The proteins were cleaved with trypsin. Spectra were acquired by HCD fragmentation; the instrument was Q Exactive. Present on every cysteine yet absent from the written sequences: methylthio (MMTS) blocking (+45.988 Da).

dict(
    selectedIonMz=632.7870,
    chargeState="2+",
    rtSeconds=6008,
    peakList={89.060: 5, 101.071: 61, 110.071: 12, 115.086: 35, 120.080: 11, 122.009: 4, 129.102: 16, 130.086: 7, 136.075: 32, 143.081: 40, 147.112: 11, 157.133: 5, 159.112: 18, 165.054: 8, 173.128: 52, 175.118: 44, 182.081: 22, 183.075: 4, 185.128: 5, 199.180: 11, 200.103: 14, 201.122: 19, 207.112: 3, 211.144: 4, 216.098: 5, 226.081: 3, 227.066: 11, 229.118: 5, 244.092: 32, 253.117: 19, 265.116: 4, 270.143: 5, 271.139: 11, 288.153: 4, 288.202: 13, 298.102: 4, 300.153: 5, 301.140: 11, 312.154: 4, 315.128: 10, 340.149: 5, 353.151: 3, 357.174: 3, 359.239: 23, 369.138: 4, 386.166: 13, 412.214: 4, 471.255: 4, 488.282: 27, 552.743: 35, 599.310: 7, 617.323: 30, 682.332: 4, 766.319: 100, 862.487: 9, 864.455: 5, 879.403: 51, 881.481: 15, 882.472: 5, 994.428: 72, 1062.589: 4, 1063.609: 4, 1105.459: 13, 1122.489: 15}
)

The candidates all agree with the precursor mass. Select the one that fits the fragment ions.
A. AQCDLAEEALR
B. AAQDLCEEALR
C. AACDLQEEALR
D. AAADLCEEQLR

B fits best.

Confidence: 99%
Identified fragments: 766.319 y6, 994.428 y8, 101.071 immonium Q, 879.403 y7, 175.118 y1, 143.081 b2, 552.743 y9-H2O++, 115.086 a2, 244.092 internal QD, 617.323 y5, 488.282 y4, 359.239 y3, 201.122 internal DL-CO, 1122.489 y9, 200.103 internal AQ, 386.166 b4, 288.202 y2, 1105.459 y9-NH3, 271.139 b3, 315.128 internal AQD, 599.310 y5-H2O, 157.133 internal AL-CO, 185.128 internal AL, 216.098 internal QD-CO, 229.118 internal DL, 471.255 y4-NH3, 369.138 b4-NH3, 357.174 internal QDL